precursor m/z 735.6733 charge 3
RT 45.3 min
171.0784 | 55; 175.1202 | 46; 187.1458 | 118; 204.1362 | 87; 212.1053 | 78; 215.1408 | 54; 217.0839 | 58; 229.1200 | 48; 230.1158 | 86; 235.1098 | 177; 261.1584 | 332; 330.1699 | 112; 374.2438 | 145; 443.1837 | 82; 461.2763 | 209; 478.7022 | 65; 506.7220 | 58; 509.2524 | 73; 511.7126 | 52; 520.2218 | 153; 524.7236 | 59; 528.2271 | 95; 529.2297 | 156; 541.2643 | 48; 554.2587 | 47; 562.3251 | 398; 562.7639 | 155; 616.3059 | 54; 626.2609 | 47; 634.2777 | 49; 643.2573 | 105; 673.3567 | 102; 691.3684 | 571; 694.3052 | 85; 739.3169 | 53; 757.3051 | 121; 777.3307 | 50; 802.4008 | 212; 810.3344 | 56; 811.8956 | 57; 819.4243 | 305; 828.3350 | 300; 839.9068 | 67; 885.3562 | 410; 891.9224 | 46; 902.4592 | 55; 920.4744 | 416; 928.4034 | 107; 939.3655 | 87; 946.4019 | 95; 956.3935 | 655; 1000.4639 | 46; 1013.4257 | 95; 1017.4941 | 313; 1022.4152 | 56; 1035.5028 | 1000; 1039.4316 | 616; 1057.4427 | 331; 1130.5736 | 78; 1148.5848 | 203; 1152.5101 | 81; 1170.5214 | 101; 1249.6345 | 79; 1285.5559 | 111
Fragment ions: y2 at 204.1362; y3 at 261.1584; y4 at 374.2438; y5 at 461.2763; y6 at 562.3251; y7 at 691.3684; y8 at 819.4243; y9 at 920.4744; y10 at 1035.5028; y11 at 1148.5848; y12 at 1249.6345; b5 at 528.2271; b6 at 643.2573; b7 at 757.3051; b8 at 828.3350; b9 at 885.3562; b9^2 at 443.1837; b10 at 956.3935; b10^2 at 478.7022; b11 at 1057.4427; b11^2 at 529.2297; b12 at 1170.5214; b13 at 1285.5559; y7-H2O at 673.3567; y8-NH3 at 802.4008; y9-H2O at 902.4592; y10-H2O at 1017.4941; y10-H2O^2 at 509.2524; y11-H2O at 1130.5736; b8-H2O at 810.3344; b10-NH3 at 939.3655; b11-H2O at 1039.4316; b11-H2O^2 at 520.2218; b12-H2O at 1152.5101; b13-H2O^2 at 634.2777; a2 at 235.1098; a10 at 928.4034; internal-TL-CO at 187.1458; internal-TQ-H2O at 212.1053; internal-TL at 215.1408; internal-DT at 217.0839; internal-LD at 229.1200; internal-TQ at 230.1158; internal-TLD at 330.1699
Match: DFGAHDNAGATLDTQETSLGGK, 99%
Elemental formula: C91H141N27O37; Error: -0.0 ppm; Explained intensity: 88%; Bond coverage: 16 of 21; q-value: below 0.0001; Neutral mass: 2203.998 Da

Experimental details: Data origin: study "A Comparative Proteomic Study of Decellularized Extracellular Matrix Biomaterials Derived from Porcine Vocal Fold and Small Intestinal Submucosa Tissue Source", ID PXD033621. Sample source (organism): Sus scrofa. The protease used was trypsin. Run on Orbitrap Fusion.